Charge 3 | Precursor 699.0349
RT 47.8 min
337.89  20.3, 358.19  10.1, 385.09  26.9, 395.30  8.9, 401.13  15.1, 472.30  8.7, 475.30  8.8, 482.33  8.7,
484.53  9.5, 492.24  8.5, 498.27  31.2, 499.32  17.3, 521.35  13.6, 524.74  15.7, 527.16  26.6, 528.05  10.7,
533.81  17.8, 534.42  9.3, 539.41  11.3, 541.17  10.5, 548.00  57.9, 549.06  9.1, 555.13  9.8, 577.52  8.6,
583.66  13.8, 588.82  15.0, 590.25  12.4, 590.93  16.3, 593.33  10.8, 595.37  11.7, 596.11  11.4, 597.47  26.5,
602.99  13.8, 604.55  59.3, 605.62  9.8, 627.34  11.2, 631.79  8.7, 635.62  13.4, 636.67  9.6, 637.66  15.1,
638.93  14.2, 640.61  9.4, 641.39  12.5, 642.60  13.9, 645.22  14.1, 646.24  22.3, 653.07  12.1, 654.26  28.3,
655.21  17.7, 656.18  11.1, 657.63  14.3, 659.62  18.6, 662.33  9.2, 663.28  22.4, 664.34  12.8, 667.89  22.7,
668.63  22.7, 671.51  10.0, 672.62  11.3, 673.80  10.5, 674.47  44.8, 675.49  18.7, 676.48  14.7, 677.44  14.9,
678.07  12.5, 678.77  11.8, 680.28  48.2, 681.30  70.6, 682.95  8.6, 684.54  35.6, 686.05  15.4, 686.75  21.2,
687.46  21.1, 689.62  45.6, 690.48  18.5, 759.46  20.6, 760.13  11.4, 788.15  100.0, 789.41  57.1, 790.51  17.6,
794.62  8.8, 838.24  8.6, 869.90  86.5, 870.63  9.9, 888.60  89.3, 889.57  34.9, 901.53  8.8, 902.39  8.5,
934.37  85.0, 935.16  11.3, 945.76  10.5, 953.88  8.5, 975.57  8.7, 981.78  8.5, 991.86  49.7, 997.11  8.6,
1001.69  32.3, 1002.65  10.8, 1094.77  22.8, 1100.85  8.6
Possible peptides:
  IDEYGFNRVIVDPVM(ox)IAK [99%]
PTMs: oxidation on M15 | Precursor mass error: +0.4 ppm | Intensity explained: 40% | Backbone bonds with an ion: 11 of 17 | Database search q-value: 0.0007 | Taxon: Bacillus subtilis | Precursor neutral mass: 2094.083 Da
Peak assignments: 358.19 is b3, 498.27 is b8++, 521.35 is b4, 548.00 is b9++, 577.52 is y5, 604.55 is b10++, 674.47 is y6, 675.49 is y6 isotope, 686.05 is y12++, 788.15 is y14++, 789.41 is y7, 790.51 is y7 isotope, 869.90 is y15++, 888.60 is y8, 889.57 is y8 isotope, 934.37 is y16++, 991.86 is y17++, 1001.69 is y9, 1002.65 is y9 isotope

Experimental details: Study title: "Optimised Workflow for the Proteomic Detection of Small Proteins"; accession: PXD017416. Organism of origin: Bacillus subtilis subsp. subtilis str. 168. Sample details: strain: 168 trp+; material: cells (intracellular proteins); extract: Lys-C digest; method: LTQ Orbitrap Elite, CID. Frag. method: CID. Fragment m/z values are accurate only to about 0.5.